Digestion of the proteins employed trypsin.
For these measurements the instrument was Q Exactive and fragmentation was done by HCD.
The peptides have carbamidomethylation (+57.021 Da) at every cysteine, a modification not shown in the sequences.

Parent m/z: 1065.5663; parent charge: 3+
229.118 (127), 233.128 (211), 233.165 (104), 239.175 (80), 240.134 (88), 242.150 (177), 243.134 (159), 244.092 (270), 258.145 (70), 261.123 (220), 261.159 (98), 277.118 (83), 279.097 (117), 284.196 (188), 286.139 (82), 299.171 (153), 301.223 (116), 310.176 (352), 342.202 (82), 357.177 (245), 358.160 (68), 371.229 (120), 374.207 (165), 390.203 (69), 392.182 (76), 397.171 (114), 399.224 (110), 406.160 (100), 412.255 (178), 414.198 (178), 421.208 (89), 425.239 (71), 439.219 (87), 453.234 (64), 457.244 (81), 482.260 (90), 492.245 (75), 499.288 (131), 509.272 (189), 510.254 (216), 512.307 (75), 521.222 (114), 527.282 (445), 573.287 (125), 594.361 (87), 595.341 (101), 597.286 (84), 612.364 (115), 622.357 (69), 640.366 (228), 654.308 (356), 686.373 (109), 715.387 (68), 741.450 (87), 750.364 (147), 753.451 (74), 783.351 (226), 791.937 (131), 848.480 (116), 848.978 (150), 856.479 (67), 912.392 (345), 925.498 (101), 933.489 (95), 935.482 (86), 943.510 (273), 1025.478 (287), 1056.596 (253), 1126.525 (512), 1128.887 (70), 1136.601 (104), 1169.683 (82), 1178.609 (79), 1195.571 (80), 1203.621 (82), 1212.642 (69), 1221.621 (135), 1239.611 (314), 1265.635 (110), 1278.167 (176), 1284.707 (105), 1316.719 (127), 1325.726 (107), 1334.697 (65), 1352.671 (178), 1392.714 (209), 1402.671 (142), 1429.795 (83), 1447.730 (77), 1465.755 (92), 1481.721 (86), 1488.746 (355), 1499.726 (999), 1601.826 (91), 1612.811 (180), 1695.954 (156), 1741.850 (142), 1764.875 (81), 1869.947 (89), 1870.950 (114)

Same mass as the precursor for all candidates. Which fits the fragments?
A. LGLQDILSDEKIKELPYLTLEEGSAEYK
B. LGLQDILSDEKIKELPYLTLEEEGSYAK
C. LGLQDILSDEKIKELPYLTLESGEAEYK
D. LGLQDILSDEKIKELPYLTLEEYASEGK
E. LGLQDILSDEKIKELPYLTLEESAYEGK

Option: A; peptide: LGLQDILSDEKIKELPYLTLEEGSAEYK.

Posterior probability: 99%
Peaks accounted for:
229.118,int(DI)
233.128,int(PY-CO)
240.134,int(EK-H2O)
242.150,int(LQ)
243.134,int(EL)
244.092,int(QD)
258.145,int(EK)
261.123,int(PY)
284.196,b3
299.171,int(GLQ)
310.176,y2
342.202,int(DIL)
357.177,int(LQD)
371.229,int(EKI)
374.207,int(LPY)
392.182,y7++
412.255,b4
414.198,int(GLQD)
421.208,y3-H2O
439.219,y3
492.245,y4-H2O
499.288,a5
509.272,b5-H2O
510.254,y4
527.282,b5
597.286,y5
622.357,b6-H2O
640.366,b6
654.308,y6
750.364,y13++
753.451,b7
783.351,y7
791.937,b14++
848.480,b15++
848.978,b15++ M+1
912.392,y8
935.482,y16++
1025.478,y9
1126.525,y10
1212.642,b11
1221.621,y21++
1239.611,y11
1278.167,y22++
1325.726,b12
1334.697,y23++
1402.671,y12
1447.730,y25-NH3++
1481.721,y13-H2O
1499.726,y13
1612.811,y14
1695.954,b15
1741.850,y15
1869.947,y16
1870.950,y16 M+1